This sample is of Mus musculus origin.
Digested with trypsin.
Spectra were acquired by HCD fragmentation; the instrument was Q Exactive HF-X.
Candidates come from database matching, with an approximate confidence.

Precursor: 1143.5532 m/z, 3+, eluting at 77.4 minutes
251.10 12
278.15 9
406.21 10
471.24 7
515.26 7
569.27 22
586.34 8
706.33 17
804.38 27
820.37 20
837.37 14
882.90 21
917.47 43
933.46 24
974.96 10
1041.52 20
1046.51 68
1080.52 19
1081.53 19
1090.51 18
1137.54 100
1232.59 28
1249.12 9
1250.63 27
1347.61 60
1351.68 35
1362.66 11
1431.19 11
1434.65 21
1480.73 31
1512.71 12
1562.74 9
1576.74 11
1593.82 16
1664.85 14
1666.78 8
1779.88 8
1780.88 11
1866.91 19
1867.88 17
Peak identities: y2 +MK at 278.15 | y3 +Q at 406.21 | y4 +Y at 569.27 | y5 +H at 706.33 | y6 +N at 820.37 | y7 +L at 933.46 | y8 +F at 1080.52 | y9 +G at 1137.54 | y10 +L at 1250.63 | y11 +T at 1351.68 | y12 +E at 1480.73 | y13 +L at 1593.82 | y14 +A at 1664.85 | y15 +D at 1779.88 | y16 +S at 1866.91 | y18²⁺ +SK at 1041.52 | b8 at 804.38 | b9 +L at 917.47 | b10 +E at 1046.51 | b11 +W at 1232.59 | b12 +D at 1347.61 | b13 +S at 1434.65 | b14 +K at 1562.74 | b16²⁺ +SD at 882.90 | b18²⁺ +AL at 974.96 | y19-NH3²⁺ at 1090.51 | y8+i at 1081.53 | y15+i at 1780.88
Suggested sequence: SERSSSGLLEWDSKSDALETLGFLNHYQMK (confident)
Modifications: none
Formula: C149H230N40O51S
Theoretical neutral mass: 3427.6354 Da
Intensity explained: 85%
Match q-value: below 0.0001
Neutral mass: 3427.638 Da
Order not shown by the fragments: S1-L8, M29-K30